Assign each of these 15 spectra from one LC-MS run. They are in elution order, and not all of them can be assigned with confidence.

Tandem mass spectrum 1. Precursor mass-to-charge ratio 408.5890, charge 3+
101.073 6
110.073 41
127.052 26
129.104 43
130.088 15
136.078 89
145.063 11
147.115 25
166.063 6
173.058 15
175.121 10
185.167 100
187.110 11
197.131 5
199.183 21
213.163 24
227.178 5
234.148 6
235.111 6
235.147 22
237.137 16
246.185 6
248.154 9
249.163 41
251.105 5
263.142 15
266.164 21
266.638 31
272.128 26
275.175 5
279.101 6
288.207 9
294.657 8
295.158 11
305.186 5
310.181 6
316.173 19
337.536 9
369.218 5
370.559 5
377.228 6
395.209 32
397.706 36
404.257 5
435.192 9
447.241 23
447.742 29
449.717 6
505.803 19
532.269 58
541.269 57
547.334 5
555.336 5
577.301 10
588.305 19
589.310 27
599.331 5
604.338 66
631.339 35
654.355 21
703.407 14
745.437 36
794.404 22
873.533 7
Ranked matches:
  LVHKPTGIMVK via the M+1 peak	confident, 99%
Molecular formula: C56H99N15O13S | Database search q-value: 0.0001
Annotation: 147.12 (y1); 246.19 (y2); 377.23 (y3); 547.33 (y5); 745.44 (y7); 873.53 (y8); 505.80 (y9^2+); 337.54 (y9^3+); 555.34 (y10^2+); 370.56 (y10^3+); 213.16 (b2); 129.10 (y1-H2O); 130.09 (y1-NH3); 185.17 (a2); 369.22 (int. PTGI); 599.33 (int. PTGIMV); 110.07 (Imm-H)

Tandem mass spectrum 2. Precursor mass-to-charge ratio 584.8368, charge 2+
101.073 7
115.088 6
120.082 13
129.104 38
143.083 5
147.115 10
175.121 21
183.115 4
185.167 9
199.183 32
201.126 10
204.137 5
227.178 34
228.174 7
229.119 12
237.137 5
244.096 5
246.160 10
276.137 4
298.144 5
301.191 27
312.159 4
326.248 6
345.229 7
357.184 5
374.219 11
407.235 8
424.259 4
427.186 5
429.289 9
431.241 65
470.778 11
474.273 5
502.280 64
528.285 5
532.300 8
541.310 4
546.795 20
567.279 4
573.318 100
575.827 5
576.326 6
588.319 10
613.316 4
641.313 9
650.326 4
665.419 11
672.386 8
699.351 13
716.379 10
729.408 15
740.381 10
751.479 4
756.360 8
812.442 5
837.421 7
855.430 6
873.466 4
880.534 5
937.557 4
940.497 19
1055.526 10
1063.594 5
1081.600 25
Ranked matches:
  LDFQHVKPGK	confident, 99%
Molecular formula: C54H85N15O14 | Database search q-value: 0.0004
Annotation: 147.12 (y1); 204.14 (y2); 301.19 (y3); 429.29 (y4); 665.42 (y6); 470.78 (y8^2+); 229.12 (b2); 641.31 (b5); 740.38 (b6); 129.10 (y1-H2O); 201.13 (a2); 613.32 (a5); 575.83 (prec-H2O^2+); 576.33 (prec-NH3^2+); 101.07 (Imm-Q); 120.08 (Imm-F)

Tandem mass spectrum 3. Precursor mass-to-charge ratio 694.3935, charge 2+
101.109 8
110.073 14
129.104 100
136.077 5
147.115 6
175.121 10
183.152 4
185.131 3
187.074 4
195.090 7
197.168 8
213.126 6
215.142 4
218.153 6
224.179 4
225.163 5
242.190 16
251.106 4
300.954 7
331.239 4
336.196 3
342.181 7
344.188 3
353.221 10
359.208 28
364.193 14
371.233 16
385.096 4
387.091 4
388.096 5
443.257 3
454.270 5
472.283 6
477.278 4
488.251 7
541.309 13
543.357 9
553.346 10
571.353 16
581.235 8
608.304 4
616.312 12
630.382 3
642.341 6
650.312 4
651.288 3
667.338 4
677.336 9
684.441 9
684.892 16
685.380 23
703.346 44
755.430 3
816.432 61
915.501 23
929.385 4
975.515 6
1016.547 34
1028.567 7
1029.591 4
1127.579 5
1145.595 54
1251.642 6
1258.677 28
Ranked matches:
  KLETVLSQEPSR via the M+1 peak	confident, 99%
Molecular formula: C59H103N17O21 | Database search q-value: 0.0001
Annotation: 175.12 (y1); 359.21 (y3); 488.25 (y4); 616.31 (y5); 703.35 (y6); 816.43 (y7); 915.50 (y8); 1016.55 (y9); 1145.60 (y10); 1258.68 (y11); 242.19 (b2); 371.23 (b3); 472.28 (b4); 571.35 (b5); 684.44 (b6); 1028.57 (b9); 342.18 (y3-NH3); 1127.58 (y10-H2O); 224.18 (b2-H2O); 225.16 (b2-NH3); 353.22 (b3-H2O); 454.27 (b4-H2O); 553.35 (b5-H2O); 101.11 (a1); 543.36 (a5); 684.89 (prec-H2O^2+); 685.38 (prec-NH3^2+); 344.19 (int. LET); 443.26 (int. LETV)

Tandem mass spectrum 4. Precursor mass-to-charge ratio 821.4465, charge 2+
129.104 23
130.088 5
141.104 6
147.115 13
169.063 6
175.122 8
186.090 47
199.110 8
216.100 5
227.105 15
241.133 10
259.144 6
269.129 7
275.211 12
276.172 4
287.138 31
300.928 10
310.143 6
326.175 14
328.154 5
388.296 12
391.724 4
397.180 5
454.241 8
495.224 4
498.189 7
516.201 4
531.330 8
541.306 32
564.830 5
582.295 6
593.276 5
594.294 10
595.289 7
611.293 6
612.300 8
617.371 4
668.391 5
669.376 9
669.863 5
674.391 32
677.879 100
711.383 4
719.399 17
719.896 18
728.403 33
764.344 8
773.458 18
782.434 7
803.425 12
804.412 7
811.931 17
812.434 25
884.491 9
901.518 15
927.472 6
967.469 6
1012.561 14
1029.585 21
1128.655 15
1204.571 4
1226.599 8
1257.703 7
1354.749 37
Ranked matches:
  ANTPEVQQVGNDLKK via the M+1 peak	confident, 99%
Molecular formula: C69H117N21O25 | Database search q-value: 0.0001
Annotation: 147.12 (y1); 275.21 (y2); 388.30 (y3); 617.37 (y5); 674.39 (y6); 773.46 (y7); 901.52 (y8); 1029.59 (y9); 1128.66 (y10); 564.83 (y10^2+); 1257.70 (y11); 1354.75 (y12); 677.88 (y12^2+); 728.40 (y13^2+); 186.09 (b2); 287.14 (b3); 612.30 (b6); 129.10 (y1-H2O); 130.09 (y1-NH3); 884.49 (y8-NH3); 1012.56 (y9-NH3); 719.40 (y13-H2O^2+); 719.90 (y13-NH3^2+); 169.06 (b2-NH3); 269.13 (b3-H2O); 495.22 (b5-H2O); 594.29 (b6-H2O); 259.14 (a3); 811.93 (prec-H2O^2+); 812.43 (prec-NH3^2+); 199.11 (int. TP); 216.10 (int. NT); 227.11 (int. PE); 310.14 (int. TPE-H2O); 326.18 (int. PEV); 328.15 (int. TPE); 582.30 (int. PEVQQ)

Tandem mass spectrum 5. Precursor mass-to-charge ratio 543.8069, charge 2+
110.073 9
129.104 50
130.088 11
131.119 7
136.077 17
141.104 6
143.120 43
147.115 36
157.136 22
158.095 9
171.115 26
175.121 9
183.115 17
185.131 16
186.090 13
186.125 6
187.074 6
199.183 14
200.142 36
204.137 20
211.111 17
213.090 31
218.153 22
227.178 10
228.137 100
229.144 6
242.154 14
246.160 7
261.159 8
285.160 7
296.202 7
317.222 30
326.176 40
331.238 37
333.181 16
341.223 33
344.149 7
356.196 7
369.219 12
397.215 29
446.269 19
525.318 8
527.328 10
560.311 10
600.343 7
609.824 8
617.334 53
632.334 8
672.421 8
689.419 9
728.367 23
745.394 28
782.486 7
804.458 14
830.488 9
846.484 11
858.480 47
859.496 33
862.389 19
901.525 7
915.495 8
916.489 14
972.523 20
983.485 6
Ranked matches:
  INLQGNIGEK via the M+1 peak	confident, 98%
Molecular formula: C46H80N14O16 | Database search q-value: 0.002 | Protein match: Predicted phosphoesterase or phosphohydrolase (C122C_0439, A0ABP2B4C1)
Annotation: 147.12 (y1); 333.18 (y3); 446.27 (y4); 560.31 (y5); 617.33 (y6); 745.39 (y7); 858.48 (y8); 972.52 (y9); 228.14 (b2); 341.22 (b3); 129.10 (y1-H2O); 130.09 (y1-NH3); 728.37 (y7-NH3); 211.11 (b2-NH3); 200.14 (a2); 285.16 (int. GNI); 356.20 (int. NLQ)

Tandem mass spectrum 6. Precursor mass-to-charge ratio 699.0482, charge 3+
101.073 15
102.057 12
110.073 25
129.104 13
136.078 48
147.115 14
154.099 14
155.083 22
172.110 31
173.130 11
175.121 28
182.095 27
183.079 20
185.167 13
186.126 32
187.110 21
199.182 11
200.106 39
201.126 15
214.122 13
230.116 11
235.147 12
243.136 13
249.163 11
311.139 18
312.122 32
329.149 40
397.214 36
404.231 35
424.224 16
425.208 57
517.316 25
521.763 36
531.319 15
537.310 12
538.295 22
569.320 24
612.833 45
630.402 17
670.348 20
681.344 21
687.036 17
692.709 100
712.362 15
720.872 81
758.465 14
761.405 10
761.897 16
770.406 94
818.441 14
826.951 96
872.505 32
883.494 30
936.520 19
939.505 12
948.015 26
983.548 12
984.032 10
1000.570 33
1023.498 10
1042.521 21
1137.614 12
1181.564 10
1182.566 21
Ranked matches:
  QAEILVTDSHQNQLLTQR via the M+1 peak	confident, 99%
Molecular formula: C88H148N28O31 | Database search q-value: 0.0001
Annotation: 175.12 (y1); 404.23 (y3); 517.32 (y4); 630.40 (y5); 758.47 (y6); 872.51 (y7); 1000.57 (y8); 569.32 (y9^2+); 612.83 (y10^2+); 670.35 (y11^2+); 720.87 (y12^2+); 770.41 (y13^2+); 826.95 (y14^2+); 883.49 (y15^2+); 948.02 (y16^2+); 200.11 (b2); 329.15 (b3); 712.36 (y12-NH3^2+); 761.41 (y13-H2O^2+); 761.90 (y13-NH3^2+); 818.44 (y14-NH3^2+); 939.51 (y16-NH3^2+); 182.10 (b2-H2O); 183.08 (b2-NH3); 311.14 (b3-H2O); 312.12 (b3-NH3); 424.22 (b4-H2O); 425.21 (b4-NH3); 537.31 (b5-H2O); 538.30 (b5-NH3); 101.07 (a1); 172.11 (a2); 692.71 (prec-H2O^3+); 173.13 (int. VT-CO); 201.13 (int. VT); 230.12 (int. TQ); 243.14 (int. EI); 102.06 (Imm-E); 110.07 (Imm-H)

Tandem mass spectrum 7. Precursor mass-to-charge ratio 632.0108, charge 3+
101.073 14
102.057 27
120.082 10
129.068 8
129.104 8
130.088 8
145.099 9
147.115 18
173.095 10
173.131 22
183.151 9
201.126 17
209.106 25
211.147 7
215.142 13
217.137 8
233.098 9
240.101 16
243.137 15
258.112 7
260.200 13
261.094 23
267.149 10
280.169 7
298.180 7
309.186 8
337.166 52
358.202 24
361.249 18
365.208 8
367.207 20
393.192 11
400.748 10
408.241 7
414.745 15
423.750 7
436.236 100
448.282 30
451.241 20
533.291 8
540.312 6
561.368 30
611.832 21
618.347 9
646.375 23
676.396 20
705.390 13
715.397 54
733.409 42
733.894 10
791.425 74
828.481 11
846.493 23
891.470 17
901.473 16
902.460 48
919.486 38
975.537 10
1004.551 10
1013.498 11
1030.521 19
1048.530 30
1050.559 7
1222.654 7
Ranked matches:
  AHQVPLSLEQN[+0.9840]DLSTLK	confident, 99%
Molecular formula: C82H136N22O29 | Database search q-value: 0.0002 | Protein match: Phosphoketolase family protein (C122C_1576, A0A9Q3SWF7)
Annotation: 147.12 (y1); 260.20 (y2); 361.25 (y3); 448.28 (y4); 561.37 (y5); 676.40 (y6); 791.43 (y7); 919.49 (y8); 1048.53 (y9); 209.11 (b2); 337.17 (b3); 436.24 (b4); 533.29 (b5); 267.15 (b5^2+); 646.38 (b6); 733.41 (b7); 367.21 (b7^2+); 846.49 (b8); 423.75 (b8^2+); 975.54 (b9); 129.10 (y1-H2O); 130.09 (y1-NH3); 901.47 (y8-H2O); 902.46 (y8-NH3); 451.24 (y8-H2O^2+); 1030.52 (y9-H2O); 715.40 (b7-H2O); 358.20 (b7-H2O^2+); 828.48 (b8-H2O); 414.75 (b8-H2O^2+); 408.24 (a4); 173.13 (int. LS-CO); 183.15 (int. PL-CO); 201.13 (int. LS); 211.15 (int. PL); 215.14 (int. TL); 240.10 (int. EQ-H2O); 243.14 (int. LE); 258.11 (int. EQ); 280.17 (int. PLS-H2O); 298.18 (int. PLS); 540.31 (int. PLSLE); 101.07 (Imm-Q); 102.06 (Imm-E)

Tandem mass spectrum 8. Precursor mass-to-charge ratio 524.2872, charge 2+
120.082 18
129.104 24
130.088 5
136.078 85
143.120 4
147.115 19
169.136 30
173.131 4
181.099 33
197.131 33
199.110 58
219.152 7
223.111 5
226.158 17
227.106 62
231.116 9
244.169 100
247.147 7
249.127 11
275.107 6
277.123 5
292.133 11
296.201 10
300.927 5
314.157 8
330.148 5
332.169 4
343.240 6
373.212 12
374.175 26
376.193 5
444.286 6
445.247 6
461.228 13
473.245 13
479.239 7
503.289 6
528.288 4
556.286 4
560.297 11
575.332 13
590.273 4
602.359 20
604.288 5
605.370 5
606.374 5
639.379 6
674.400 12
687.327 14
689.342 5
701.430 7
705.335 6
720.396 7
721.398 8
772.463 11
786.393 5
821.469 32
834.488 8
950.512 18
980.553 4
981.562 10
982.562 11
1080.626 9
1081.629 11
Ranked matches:
  PEFVMTVPK	confident, 99%
Molecular formula: C49H78N10O13S | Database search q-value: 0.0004 | Protein match: Aldehyde-alcohol dehydrogenase (adhE, A0AB35G039)
Annotation: 147.12 (y1); 244.17 (y2); 343.24 (y3); 444.29 (y4); 575.33 (y5); 674.40 (y6); 821.47 (y7); 950.51 (y8); 227.11 (b2); 374.18 (b3); 473.25 (b4); 604.29 (b5); 705.34 (b6); 129.10 (y1-H2O); 130.09 (y1-NH3); 226.16 (y2-H2O); 687.33 (b6-H2O); 786.39 (b7-H2O); 199.11 (a2); 445.25 (a4); 169.14 (int. VP-CO); 197.13 (int. VP); 219.15 (int. FV-CO); 247.15 (int. FV); 249.13 (int. EF-CO); 277.12 (int. EF); 314.16 (int. VMT-H2O); 332.17 (int. VMT); 376.19 (int. EFV); 479.24 (int. FVMT); 120.08 (Imm-F)

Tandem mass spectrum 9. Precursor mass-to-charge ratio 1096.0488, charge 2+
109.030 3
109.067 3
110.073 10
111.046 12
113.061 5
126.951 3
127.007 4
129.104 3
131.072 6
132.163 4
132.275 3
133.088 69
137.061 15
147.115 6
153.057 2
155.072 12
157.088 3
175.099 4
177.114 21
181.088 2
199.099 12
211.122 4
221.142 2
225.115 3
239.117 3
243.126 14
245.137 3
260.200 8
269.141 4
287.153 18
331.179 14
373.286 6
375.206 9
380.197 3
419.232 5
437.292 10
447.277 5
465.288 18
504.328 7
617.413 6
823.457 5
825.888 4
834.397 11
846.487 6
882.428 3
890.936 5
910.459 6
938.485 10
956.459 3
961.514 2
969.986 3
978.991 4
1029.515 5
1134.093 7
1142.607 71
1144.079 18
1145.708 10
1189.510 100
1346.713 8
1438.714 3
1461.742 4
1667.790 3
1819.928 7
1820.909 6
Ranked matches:
  VFLAGSDSALTAGFM[+15.9949]SSITGNK via the M+1 peak	doubtful, 20%
  VFLAGSDSALTAGFM[+15.9949]SSITGN[+0.9840]K	doubtful, 15%
The 1 Da shift has two readings: isotope or deamidation.
Annotation, taking the likeliest candidate: 147.12 (y1); 419.23 (y4); 961.51 (b10)

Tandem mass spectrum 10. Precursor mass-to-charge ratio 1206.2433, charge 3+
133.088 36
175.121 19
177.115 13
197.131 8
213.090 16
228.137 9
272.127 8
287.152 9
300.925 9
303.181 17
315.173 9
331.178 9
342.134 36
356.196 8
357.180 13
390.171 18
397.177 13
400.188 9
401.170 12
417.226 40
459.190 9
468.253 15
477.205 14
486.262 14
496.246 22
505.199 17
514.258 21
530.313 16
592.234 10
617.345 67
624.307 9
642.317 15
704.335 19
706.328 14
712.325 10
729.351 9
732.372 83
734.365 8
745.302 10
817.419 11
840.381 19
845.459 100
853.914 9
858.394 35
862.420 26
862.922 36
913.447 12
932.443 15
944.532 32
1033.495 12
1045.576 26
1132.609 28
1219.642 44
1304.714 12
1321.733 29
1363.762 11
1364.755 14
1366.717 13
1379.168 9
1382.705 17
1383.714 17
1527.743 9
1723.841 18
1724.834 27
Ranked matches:
  EIDGVQSEPYESVQIDTPDEYSSTVIDSLNQR via the M+3 peak	leaning, 75%
  EIDGVQSEPYESVQ[+0.9840]IDTPDEYSSTVIDSLNQR via the M+2 peak	doubtful, 25%
The 1 Da shift has two readings: isotope or deamidation.
Protein match: Large ribosomal subunit assembly factor BipA (typA, A0A9Q3SWS9)
Annotation, taking the likeliest candidate: 175.12 (y1); 303.18 (y2); 417.23 (y3); 530.31 (y4); 617.35 (y5); 732.37 (y6); 845.46 (y7); 944.53 (y8); 1045.58 (y9); 1132.61 (y10); 1219.64 (y11); 1382.71 (y12); 1723.84 (y15); 862.42 (y15^2+); 514.26 (b5); 642.32 (b6); 729.35 (b7); 858.39 (b8); 853.91 (y15-NH3^2+); 397.18 (b4-H2O); 496.25 (b5-H2O); 624.31 (b6-H2O); 712.33 (b7-NH3); 840.38 (b8-H2O); 486.26 (a5); 213.09 (int. PD); 228.14 (int. VQ); 272.13 (int. DGV); 315.17 (int. VQS); 342.13 (int. PDE); 356.20 (int. LNQ); 357.18 (int. QID); 390.17 (int. EPY); 400.19 (int. DGVQ); 477.21 (int. SEPY); 505.20 (int. PDEY); 592.23 (int. PDEYS); 704.34 (int. PYESVQ); 862.92 (y15^2+ isotope); 1383.71 (y12 isotope); 1724.83 (y15 isotope)

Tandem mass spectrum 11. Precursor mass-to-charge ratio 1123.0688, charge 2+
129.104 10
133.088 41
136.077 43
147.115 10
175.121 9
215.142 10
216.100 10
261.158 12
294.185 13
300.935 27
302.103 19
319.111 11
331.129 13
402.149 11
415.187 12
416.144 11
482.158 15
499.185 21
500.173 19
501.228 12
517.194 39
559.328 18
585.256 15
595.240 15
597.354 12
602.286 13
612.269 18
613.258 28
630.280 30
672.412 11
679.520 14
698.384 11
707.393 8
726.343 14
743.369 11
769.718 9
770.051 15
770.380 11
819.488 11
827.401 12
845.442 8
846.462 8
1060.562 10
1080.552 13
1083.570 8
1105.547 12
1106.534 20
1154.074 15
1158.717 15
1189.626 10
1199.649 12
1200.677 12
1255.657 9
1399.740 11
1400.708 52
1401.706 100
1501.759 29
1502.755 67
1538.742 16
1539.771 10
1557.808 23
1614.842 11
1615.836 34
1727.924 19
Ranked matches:
  TNDGEIITPDQSQFTGFVFK via the M+1 peak	fairly confident, 90%
Molecular formula: C101H150N24O34 | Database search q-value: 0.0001 | Protein match: Peptide chain release factor 3 (prfC, A0A9Q3XU33)
Annotation: 147.12 (y1); 294.19 (y2); 597.35 (y5); 1060.56 (y9); 1400.71 (y12); 1501.76 (y13); 1614.84 (y14); 1727.92 (y15); 216.10 (b2); 331.13 (b3); 517.19 (b5); 630.28 (b6); 743.37 (b7); 129.10 (y1-H2O); 499.19 (b5-H2O); 500.17 (b5-NH3); 612.27 (b6-H2O); 613.26 (b6-NH3); 726.34 (b7-NH3); 827.40 (b8-NH3); 602.29 (a6); 302.10 (int. DGE); 415.19 (int. DGEI); 416.14 (int. NDGE); 1401.71 (y12 isotope); 1502.76 (y13 isotope); 1615.84 (y14 isotope)

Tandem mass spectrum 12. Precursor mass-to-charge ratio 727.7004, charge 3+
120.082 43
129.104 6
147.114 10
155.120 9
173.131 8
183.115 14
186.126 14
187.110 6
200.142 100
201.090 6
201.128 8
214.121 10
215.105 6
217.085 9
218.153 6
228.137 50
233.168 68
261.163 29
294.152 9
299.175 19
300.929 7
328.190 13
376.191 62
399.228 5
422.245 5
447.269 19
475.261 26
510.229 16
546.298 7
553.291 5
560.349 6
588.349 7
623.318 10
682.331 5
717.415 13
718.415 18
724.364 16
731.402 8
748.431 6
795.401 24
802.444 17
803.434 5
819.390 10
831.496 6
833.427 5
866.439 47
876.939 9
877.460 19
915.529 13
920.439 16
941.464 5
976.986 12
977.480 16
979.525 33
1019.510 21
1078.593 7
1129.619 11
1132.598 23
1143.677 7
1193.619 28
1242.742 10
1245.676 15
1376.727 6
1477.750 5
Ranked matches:
  NLAESGMTMIIVTHEMGFAK via the M+1 peak	confident, 99%
Molecular formula: C94H154N24O29S3 | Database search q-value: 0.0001
Annotation: 147.11 (y1); 218.15 (y2); 183.12 (y3^2+); 422.25 (y4); 553.29 (y5); 682.33 (y6); 819.39 (y7); 920.44 (y8); 1019.51 (y9); 1132.60 (y10); 1245.68 (y11); 1376.73 (y12); 833.43 (y15^2+); 876.94 (y16^2+); 941.46 (y17^2+); 976.99 (y18^2+); 228.14 (b2); 299.18 (b3); 129.10 (y1-H2O); 201.13 (y2-NH3); 200.14 (a2); 120.08 (Imm-F); 977.48 (y18^2+ isotope)

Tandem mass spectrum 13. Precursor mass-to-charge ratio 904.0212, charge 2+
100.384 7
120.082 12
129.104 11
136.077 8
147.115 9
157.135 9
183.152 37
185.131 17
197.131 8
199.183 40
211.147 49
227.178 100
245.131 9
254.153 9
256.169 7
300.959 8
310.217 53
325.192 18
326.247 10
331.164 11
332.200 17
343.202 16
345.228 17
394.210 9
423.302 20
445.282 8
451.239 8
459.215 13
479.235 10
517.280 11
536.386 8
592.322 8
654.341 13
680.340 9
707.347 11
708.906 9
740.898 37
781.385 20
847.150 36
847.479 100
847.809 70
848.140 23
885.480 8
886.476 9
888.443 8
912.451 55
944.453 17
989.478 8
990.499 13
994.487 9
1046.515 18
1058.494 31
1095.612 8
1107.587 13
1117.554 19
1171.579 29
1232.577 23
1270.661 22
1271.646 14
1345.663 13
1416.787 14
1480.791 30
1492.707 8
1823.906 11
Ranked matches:
  LLVPIVINYTASDM[+15.9949]LK via the M+1 peak	confident, 99%
Molecular formula: C83H140N18O24S | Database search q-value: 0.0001
Annotation: 147.12 (y1); 680.34 (y6); 781.39 (y7); 944.45 (y8); 1058.49 (y9); 1171.58 (y10); 1270.66 (y11); 1480.79 (y13); 740.90 (y13^2+); 227.18 (b2); 326.25 (b3); 423.30 (b4); 536.39 (b5); 129.10 (y1-H2O); 1107.59 (y10-CH4SO); 1416.79 (y13-CH4SO); 199.18 (a2); 310.22 (int. LVP); 136.08 (Imm-Y)

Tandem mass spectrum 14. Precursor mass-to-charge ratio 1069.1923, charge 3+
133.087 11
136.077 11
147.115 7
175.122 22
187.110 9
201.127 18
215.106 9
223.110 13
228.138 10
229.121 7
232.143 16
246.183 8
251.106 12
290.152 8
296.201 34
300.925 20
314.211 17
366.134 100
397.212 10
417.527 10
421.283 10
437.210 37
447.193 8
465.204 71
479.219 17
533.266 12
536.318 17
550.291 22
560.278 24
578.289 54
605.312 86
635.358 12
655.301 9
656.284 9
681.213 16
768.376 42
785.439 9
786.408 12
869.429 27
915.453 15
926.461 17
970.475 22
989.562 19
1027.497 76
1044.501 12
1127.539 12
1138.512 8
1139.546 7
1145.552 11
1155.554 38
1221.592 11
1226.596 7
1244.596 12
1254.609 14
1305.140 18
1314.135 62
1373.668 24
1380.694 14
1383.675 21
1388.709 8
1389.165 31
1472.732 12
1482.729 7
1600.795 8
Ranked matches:
  SYDVLPPLLDSYEETVEVQGTTYPAFDR via the M+1 peak	confident, 99%
Molecular formula: C145H214N32O50 | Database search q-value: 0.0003
Annotation: 175.12 (y1); 290.15 (y2); 605.31 (y5); 768.38 (y6); 869.43 (y7); 970.48 (y8); 1027.50 (y9); 1155.55 (y10); 1383.68 (y12); 1482.73 (y13); 1314.14 (y23^2+); 251.11 (b2); 366.13 (b3); 465.20 (b4); 578.29 (b5); 1305.14 (y23-H2O^2+); 447.19 (b4-H2O); 560.28 (b5-H2O); 223.11 (a2); 437.21 (a4); 550.29 (a5); 187.11 (int. DV-CO); 201.13 (int. TV); 215.11 (int. DV); 228.14 (int. VQ); 229.12 (int. LD); 421.28 (int. LPPL); 479.22 (int. LDSY); 536.32 (int. PPLLD); 136.08 (Imm-Y)

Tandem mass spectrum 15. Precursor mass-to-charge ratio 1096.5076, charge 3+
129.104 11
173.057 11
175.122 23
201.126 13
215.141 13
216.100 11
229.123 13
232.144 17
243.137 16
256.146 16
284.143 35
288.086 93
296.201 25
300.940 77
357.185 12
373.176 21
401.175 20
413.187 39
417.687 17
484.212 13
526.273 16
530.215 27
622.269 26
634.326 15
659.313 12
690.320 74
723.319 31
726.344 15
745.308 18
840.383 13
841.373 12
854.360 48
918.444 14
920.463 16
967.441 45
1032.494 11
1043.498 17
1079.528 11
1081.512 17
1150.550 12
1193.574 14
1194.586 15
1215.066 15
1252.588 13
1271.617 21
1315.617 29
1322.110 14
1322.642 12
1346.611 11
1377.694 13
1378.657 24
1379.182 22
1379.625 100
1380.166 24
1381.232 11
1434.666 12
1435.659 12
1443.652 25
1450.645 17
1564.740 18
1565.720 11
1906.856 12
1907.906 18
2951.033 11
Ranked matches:
  DGDLENTLEDVAQHAN[+0.9840]LAPWEIMTGM[+15.9949]QDR via the M+1 peak	leaning, 70%
  DGDLENTLEDVAQ[+0.9840]HANLAPWEIMTGM[+15.9949]QDR via the M+1 peak	doubtful, 20%
Annotation, taking the likeliest candidate: 175.12 (y1); 622.27 (y5); 723.32 (y6); 854.36 (y7); 967.44 (y8); 484.21 (y8^2+); 1379.63 (y11); 690.32 (y11^2+); 1450.65 (y12); 1043.50 (y18^2+); 1150.55 (y20^2+); 1215.07 (y21^2+); 1271.62 (y22^2+); 1322.11 (y23^2+); 1443.65 (y25^2+); 173.06 (b2); 288.09 (b3); 530.22 (b5); 745.31 (b7); 1907.91 (b18); 401.18 (y3-NH3); 1032.49 (y9-CH4SO); 1315.62 (y11-CH4SO); 1434.67 (y25-H2O^2+); 840.38 (b8-H2O); 841.37 (b8-NH3); 201.13 (int. DL-CO); 215.14 (int. TL); 216.10 (int. NT); 229.12 (int. DL); 243.14 (int. LE); 256.15 (int. PW-CO); 284.14 (int. PW); 413.19 (int. PWE); 526.27 (int. PWEI)

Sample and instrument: Recorded for this sample: material: bacterial cells; medium: meat simulation medium; time: exponential growth phase. Protein digestion was performed with trypsin. The peptide ions were fragmented by HCD; the mass spectrometer was Q Exactive HF-X.